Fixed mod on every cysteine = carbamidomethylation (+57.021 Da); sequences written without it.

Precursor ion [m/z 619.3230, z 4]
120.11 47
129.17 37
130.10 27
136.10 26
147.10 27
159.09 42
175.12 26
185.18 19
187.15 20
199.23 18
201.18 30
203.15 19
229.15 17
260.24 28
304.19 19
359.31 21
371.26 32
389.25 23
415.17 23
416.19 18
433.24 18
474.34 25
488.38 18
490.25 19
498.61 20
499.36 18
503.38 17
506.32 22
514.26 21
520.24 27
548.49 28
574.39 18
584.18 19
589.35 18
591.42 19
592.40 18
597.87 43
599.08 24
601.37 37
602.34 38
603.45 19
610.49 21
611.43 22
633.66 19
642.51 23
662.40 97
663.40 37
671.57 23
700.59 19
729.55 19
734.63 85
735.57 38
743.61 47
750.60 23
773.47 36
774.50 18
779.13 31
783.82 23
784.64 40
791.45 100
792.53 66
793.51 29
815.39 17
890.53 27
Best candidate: TTWLDNKHVVFGSVVEGMDVIK
Confidence in the match: very strong, 99%
Alternative assignments: none
Modified residues: none
Precursor error: -1.9 ppm
Matched intensity: 42%
Bond coverage: 13 of 21
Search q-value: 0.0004
Protein match: Peptidyl-prolyl cis-trans isomerase (A4UIY6)
Location: 119-140
Protein's organism: Exaiptasia diaphana
Measured neutral mass: 2473.263 Da
Order not fixed by the main ion series: L4-V9, G12-S13, G17-M18
Assignments: 120.11 Imm-F; 129.17 y(1)-H2O; 147.10 y(1); 159.09 Imm-W; 175.12 a(2); 185.18 b(2)-H2O; 203.15 b(2); 260.24 y(2); 359.31 y(3); 389.25 b(3); 474.34 y(4); 548.49 b(9)²⁺; 597.87 b(10)²⁺; 662.40 y(6); 663.40 y(6)+i; 671.57 b(11)²⁺; 743.61 b(13)²⁺; 791.45 y(7); 792.53 y(7)+i; 890.53 y(8)

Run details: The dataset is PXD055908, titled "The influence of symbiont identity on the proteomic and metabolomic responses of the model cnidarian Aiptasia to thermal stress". Origin (species): Exaiptasia diaphana. The sample: material: host tissue fraction (symbionts removed). Protease used: trypsin. Which instrument and fragmentation? Orbitrap Fusion Lumos and HCD. MS2 resolution: low (0.5 m/z tolerance).